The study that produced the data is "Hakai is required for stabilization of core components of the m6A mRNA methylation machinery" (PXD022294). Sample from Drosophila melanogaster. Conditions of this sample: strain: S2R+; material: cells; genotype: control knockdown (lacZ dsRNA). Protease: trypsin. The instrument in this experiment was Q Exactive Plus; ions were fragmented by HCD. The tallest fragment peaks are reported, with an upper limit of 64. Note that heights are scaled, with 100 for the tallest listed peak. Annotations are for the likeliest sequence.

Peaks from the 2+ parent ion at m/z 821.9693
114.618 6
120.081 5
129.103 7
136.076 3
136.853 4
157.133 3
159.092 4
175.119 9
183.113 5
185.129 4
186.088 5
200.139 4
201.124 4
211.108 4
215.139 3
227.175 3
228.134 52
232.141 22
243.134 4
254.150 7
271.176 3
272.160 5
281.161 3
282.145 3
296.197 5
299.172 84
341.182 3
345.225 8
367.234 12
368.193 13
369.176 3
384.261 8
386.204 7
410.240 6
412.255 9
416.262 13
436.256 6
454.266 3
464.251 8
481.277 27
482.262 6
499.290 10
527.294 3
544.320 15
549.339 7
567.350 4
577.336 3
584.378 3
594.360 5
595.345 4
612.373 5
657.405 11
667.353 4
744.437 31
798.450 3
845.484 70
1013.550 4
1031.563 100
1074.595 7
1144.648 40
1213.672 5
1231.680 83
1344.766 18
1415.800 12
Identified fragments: y1 = 175.119, y2 = 232.141, y3 = 345.225, y4 = 416.262, y5 = 544.320, y6 = 657.405, y7 = 744.437, y8 = 845.484, y9 = 1031.563, y10 = 1144.648, y11 = 1231.680, y12 = 1344.766, y13 = 1415.800, b2 = 228.134, b3 = 299.172, b4 = 412.255, b5 = 499.290, b6 = 612.373, b7 = 798.450, y5-NH3 = 527.294, y9-H2O = 1013.550, y11-H2O = 1213.672, b2-NH3 = 211.108, b3-H2O = 281.161, b3-NH3 = 282.145, b5-H2O = 481.277, b5-NH3 = 482.262, b6-H2O = 594.360, b6-NH3 = 595.345, a2 = 200.139, a3 = 271.176, a4 = 384.261, a6 = 584.378, int(AL-CO) = 157.133, int(LS-H2O) = 183.113, int(AL) = 185.129, int(NA) = 186.088, int(LS) = 201.124, int(ALS-H2O) = 254.150, int(ALS) = 272.160, int(NALS) = 386.204, Imm-W = 159.092
Sequence: LNALSLWTSLQALGR - secure, 99%
Mods: none
Error: +2.3 ppm
Cleavages seen: 13 of 14
Source protein: Pyridoxal-dependent decarboxylase domain-containing protein 1 (Dmel\CG1486, Q9VRG8)
Taxon: Drosophila melanogaster
Neutral mass: 1641.924 Da
Stretches of unproven order: L1-N2